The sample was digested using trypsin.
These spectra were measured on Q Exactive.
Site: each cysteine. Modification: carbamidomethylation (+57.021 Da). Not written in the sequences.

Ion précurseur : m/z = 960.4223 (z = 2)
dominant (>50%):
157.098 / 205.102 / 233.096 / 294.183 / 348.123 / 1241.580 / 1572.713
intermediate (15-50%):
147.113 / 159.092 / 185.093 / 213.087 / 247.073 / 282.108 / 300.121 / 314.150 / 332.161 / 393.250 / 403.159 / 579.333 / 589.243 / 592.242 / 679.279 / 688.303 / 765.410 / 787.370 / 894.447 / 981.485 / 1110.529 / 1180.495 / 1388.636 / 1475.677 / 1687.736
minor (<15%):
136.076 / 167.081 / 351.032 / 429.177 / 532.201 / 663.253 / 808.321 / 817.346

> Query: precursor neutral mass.
Using (m/z − 1.00728) × 2, the mass is 1918.830 Da.

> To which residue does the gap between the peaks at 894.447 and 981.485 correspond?
The gap comes to 87.038. The residue that fits is serine (S), residue mass 87.032.

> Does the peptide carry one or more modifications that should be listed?
Nope.

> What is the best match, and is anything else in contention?
TMDPSFMESEWWVFK
Estimated confidence: very high, 99%

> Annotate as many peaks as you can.
147.11 y1; 157.10 internal PS-CO; 159.09 immonium W; 167.08 internal PS-H2O; 185.09 internal PS; 205.10 a2; 213.09 internal DP; 233.10 b2; 247.07 internal MD; 282.11 internal DPS-H2O; 294.18 y2; 300.12 internal DPS; 314.15 internal PSF-H2O; 332.16 internal PSF; 348.12 b3; 393.25 y3; 403.16 internal SEW; 532.20 b5; 579.33 y4; 589.24 internal SEWW; 592.24 internal PSFME; 679.28 b6; 765.41 y5; 894.45 y6; 981.49 y7; 1110.53 y8; 1241.58 y9; 1388.64 y10; 1475.68 y11; 1572.71 y12; 1687.74 y13